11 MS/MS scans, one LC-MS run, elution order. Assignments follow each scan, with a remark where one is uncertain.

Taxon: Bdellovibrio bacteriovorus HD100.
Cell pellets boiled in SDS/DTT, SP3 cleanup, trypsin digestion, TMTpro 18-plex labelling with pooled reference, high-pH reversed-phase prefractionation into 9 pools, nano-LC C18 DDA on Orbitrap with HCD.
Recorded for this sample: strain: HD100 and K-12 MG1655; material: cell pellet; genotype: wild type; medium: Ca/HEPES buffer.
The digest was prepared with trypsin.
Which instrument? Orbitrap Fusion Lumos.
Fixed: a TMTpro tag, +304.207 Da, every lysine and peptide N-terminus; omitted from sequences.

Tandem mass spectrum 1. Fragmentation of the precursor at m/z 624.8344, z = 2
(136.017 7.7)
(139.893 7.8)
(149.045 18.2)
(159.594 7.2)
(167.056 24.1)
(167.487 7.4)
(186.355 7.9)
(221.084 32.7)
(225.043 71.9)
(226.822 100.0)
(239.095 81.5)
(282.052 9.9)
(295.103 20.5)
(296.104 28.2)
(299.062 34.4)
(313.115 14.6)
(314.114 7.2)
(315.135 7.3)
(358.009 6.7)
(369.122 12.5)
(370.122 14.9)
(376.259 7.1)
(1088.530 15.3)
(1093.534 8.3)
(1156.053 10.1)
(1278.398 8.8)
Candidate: unidentified

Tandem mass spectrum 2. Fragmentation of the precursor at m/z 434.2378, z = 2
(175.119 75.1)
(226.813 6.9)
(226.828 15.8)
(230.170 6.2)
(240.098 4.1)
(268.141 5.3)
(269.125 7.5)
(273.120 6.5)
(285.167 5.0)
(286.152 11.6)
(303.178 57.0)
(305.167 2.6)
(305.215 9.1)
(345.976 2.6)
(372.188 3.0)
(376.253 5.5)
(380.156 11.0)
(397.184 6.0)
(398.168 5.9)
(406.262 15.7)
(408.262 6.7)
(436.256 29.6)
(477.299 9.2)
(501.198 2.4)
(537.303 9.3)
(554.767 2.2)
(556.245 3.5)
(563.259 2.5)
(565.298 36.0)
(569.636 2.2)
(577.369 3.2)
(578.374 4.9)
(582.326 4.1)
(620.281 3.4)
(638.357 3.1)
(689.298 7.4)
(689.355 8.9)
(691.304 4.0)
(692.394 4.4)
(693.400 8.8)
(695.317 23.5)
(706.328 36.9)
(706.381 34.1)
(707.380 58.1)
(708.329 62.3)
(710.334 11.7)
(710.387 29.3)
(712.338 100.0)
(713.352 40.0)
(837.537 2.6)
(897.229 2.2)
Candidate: none found

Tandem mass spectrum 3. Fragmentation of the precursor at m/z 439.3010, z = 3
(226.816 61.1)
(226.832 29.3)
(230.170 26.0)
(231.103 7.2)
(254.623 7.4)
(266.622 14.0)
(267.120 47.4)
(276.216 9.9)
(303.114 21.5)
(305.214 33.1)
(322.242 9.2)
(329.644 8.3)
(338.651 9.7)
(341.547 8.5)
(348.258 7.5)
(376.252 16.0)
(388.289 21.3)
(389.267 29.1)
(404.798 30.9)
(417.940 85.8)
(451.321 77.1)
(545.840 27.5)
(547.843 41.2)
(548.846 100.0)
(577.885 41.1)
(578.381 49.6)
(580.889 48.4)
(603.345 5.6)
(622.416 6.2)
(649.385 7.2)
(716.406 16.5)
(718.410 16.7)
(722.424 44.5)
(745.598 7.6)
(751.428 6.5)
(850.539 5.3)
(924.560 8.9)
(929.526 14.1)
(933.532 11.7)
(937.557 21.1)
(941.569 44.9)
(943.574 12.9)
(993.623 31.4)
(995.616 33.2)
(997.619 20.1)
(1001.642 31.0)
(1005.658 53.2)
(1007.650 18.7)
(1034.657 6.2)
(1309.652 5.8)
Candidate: no reliable match

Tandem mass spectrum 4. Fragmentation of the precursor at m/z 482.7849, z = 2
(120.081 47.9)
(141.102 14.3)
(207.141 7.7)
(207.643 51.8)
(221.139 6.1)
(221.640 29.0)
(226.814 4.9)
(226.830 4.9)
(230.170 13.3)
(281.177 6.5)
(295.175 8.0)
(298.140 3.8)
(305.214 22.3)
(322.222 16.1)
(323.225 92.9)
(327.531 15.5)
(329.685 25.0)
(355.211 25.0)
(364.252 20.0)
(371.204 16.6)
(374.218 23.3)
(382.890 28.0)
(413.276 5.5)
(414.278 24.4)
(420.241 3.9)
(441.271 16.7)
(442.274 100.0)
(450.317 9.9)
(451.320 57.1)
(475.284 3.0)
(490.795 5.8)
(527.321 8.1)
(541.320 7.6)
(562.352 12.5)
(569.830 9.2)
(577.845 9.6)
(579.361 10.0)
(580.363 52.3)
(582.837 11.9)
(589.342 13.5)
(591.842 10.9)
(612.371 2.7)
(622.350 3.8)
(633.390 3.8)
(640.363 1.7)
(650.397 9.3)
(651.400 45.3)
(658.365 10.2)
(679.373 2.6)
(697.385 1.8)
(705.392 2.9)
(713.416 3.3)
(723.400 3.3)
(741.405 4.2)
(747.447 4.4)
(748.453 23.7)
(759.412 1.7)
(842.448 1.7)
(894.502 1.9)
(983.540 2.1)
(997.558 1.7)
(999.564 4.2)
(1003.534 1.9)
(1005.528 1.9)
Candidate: no reliable match

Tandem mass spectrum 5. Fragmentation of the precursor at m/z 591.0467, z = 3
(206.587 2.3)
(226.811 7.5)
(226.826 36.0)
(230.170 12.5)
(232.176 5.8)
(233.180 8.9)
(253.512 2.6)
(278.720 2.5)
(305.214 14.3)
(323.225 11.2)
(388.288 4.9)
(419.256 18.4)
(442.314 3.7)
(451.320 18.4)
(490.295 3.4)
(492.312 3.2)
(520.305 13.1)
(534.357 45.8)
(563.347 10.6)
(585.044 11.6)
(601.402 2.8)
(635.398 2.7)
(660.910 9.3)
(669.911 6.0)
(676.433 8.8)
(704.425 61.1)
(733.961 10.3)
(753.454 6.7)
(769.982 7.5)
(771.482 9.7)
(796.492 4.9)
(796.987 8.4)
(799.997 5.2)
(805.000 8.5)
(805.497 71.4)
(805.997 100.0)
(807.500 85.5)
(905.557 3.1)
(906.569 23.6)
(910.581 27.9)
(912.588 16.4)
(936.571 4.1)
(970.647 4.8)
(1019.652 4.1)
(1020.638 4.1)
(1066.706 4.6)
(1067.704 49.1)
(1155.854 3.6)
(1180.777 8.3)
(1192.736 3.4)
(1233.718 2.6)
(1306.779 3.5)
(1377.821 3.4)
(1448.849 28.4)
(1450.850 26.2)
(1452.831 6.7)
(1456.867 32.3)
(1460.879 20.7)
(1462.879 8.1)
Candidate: NTAIPSKK
Confidence: confident, 98%
Not ruled out: nothing close
Marked peaks: intact tag at 305.214, b1 at 419.256, y2++ at 442.314, y1 at 451.320, a2 at 492.312, b2 at 520.305, y4++ at 534.357, a3 at 563.347, parent-H2O+++ at 585.044, b7++ at 660.910, a4 at 676.433, b4 at 704.425, y3 at 970.647, y4 at 1067.704

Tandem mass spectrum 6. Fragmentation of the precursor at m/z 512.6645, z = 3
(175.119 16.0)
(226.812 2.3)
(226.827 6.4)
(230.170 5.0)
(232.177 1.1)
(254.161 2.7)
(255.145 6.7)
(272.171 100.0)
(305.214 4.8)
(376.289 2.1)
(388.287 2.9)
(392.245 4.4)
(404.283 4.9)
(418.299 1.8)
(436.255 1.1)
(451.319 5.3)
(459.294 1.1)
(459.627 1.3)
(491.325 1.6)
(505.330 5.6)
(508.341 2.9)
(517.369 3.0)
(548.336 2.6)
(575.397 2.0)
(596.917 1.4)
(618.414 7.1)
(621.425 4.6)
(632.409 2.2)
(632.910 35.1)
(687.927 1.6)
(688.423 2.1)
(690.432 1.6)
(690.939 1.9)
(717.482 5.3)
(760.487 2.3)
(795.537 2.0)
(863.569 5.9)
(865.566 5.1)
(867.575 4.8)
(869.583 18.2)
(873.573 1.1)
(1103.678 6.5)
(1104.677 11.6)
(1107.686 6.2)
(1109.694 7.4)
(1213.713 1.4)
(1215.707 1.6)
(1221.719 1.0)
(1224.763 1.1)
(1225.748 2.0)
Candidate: SILVKDPR
Confidence: probable, 95%
Not ruled out: nothing close
Marked peaks: y1 at 175.119, y2-H2O at 254.161, y2-NH3 at 255.145, y2 at 272.171, intact tag at 305.214, b1 at 392.245, b2 at 505.330, internal KD at 548.336, b5++ at 575.397, b3 at 618.414, b6++ at 632.910, b4 at 717.482, internal LVKD at 760.487

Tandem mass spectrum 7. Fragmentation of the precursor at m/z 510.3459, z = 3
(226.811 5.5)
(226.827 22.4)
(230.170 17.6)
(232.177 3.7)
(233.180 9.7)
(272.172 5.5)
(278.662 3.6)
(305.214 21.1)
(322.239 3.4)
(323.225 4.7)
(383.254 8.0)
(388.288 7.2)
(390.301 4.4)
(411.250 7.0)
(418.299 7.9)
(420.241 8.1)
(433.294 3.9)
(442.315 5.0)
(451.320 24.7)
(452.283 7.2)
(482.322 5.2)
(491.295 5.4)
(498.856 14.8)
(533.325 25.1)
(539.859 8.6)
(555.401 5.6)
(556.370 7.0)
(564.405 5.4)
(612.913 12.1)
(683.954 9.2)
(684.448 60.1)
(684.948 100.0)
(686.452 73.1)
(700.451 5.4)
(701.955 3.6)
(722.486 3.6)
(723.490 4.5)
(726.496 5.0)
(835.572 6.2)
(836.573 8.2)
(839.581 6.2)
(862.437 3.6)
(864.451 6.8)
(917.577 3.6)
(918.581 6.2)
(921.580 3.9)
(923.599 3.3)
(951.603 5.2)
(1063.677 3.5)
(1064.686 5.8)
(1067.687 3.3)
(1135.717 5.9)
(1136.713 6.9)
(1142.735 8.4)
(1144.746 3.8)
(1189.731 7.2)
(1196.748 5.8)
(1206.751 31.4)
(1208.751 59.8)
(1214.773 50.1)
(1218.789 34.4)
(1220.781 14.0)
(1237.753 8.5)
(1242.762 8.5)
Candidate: no peptide assigned

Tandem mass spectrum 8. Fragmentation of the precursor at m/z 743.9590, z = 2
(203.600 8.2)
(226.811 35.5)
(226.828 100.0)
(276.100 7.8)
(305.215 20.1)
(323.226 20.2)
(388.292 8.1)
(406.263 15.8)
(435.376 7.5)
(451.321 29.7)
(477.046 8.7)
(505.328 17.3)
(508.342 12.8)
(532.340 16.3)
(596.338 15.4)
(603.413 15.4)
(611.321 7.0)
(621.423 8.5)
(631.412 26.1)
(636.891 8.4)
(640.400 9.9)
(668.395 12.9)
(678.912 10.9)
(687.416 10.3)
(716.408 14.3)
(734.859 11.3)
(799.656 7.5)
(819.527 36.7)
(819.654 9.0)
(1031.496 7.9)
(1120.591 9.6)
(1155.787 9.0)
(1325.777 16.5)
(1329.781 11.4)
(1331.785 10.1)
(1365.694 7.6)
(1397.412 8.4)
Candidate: TVYPTLGK
Confidence: probable, 85%
Not ruled out: nothing close
Marked peaks: intact tag at 305.215, b1 at 406.263, y1 at 451.321, b2 at 505.328, y2 at 508.342, y3-H2O at 603.413, y3 at 621.423, a3 at 640.400, b3 at 668.395, y5 at 819.527

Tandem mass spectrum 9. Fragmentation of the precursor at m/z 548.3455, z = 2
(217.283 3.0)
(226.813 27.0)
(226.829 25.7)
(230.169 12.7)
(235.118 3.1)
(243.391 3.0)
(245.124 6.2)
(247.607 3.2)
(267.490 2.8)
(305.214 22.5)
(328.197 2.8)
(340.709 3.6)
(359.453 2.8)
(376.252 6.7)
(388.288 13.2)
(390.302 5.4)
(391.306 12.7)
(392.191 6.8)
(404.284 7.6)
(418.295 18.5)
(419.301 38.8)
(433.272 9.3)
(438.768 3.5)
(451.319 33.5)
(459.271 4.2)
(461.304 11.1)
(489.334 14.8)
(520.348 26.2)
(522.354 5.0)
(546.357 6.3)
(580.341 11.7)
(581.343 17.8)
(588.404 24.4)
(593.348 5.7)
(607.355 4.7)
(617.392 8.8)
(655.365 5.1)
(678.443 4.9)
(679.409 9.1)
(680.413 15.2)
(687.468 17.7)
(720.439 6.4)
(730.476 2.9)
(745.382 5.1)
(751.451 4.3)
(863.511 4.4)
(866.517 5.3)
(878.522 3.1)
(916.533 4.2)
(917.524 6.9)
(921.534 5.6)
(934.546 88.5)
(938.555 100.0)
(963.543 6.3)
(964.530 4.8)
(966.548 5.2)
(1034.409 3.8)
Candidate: AIVVFSR
Confidence: unlikely, 35%
Not ruled out: nothing close
Marked peaks: y2-NH3 at 245.124, intact tag at 305.214, b1 at 376.252, y3-NH3 at 392.191, b2 at 489.334, b3 at 588.404, y5 at 607.355, b4 at 687.468, y6 at 720.439

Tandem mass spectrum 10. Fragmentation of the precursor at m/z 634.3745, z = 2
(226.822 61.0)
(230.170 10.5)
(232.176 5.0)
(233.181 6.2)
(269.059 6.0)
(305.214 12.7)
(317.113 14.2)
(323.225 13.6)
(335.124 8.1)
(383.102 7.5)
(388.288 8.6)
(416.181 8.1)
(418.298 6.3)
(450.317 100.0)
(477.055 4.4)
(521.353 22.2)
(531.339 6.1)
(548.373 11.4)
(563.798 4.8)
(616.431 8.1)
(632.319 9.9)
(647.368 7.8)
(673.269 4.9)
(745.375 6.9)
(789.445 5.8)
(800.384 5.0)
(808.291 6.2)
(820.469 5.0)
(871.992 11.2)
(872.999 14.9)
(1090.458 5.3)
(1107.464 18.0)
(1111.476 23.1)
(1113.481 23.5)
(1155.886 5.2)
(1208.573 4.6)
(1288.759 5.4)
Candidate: unidentified

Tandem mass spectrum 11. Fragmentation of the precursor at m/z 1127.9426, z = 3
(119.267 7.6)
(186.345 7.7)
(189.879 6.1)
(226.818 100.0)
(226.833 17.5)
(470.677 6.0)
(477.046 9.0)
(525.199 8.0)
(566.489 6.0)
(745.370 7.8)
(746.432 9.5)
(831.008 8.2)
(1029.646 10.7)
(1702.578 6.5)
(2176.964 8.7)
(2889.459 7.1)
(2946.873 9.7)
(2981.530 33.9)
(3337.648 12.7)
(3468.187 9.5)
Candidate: no confident match